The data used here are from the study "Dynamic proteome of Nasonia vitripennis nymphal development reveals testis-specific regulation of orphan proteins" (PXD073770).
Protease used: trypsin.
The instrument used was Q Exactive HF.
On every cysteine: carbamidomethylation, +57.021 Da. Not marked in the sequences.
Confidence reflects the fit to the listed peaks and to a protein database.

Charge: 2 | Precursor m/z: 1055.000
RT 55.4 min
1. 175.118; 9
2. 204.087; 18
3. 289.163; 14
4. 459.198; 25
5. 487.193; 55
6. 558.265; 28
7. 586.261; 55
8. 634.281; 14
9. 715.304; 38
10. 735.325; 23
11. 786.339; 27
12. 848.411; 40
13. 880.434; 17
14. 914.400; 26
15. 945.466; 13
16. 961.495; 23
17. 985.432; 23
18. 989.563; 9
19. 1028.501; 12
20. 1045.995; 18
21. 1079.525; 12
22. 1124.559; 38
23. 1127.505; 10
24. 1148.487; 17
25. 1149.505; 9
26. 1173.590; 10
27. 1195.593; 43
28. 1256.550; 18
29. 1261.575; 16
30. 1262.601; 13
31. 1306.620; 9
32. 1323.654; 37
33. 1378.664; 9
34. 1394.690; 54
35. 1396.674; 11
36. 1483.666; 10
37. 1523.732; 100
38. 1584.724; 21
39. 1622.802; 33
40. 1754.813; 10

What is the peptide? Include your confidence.
AYDHVEAQAYILTSEEGGR
Est. probability: 99%
Alternative assignments: n/a

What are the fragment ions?
175.118 [y1] | 289.163 [y3] | 459.198 [a4] | 487.193 [b4] | 558.265 [a5] | 586.261 [b5] | 634.281 [y6] | 715.304 [b6] | 735.325 [y7] | 786.339 [b7] | 848.411 [y8] | 880.434 [y16(2+)] | 914.400 [b8] | 961.495 [y9] | 985.432 [b9] | 1045.995 [p-H2O(2+)] | 1124.559 [y10] | 1195.593 [y11] | 1261.575 [b11] | 1306.620 [y12-NH3] | 1323.654 [y12] | 1394.690 [y13] | 1523.732 [y14] | 1622.802 [y15]

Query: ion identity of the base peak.
Assignment for m/z 1523.732: y14, i.e. the last 14 residues (EAQAYILTSEEGGR), charge 1+.

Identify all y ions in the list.
y1, y3, y6, y7, y8, y9, y10, y11, y12, y13, y14, y15 and y16.